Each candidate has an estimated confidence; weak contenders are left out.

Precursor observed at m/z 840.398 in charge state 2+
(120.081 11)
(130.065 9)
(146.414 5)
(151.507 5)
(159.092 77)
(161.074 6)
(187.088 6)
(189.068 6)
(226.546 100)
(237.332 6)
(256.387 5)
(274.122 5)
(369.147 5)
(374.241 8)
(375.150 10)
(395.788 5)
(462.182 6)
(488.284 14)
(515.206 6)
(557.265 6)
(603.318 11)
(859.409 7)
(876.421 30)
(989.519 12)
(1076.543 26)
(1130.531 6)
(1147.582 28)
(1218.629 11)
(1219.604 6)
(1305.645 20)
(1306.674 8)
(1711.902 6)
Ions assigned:
* 374.241 = y4
* 488.284 = y5 +N
* 603.318 = y6 +D
* 876.421 = y8 +C[Carbamidomethyl]L
* 989.519 = y9 +I
* 1076.543 = y10 +S
* 1147.582 = y11 +A
* 1218.629 = y12 +A
* 1305.645 = y13 +S
* 189.068 = b2 +GM
* 375.150 = b3 +W
* 462.182 = b4 +S
* 859.409 = y8-17
* 515.206 = b5-18
* 161.074 = a2
* 274.122 = int. WS
* 159.092 = imm W
Best hit: GMWSAASIC[Carbamidomethyl]LDNGVAK [99%]
Elemental formula: C71H114N20O23S2; Calculated mass: 1678.7807 Da; Matched intensity: 60%; Bond coverage: 10 of 15

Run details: The sample was sourced from Fomitopsis pinicola. The digestion used trypsin. Instrument of acquisition: Orbitrap Exploris 480.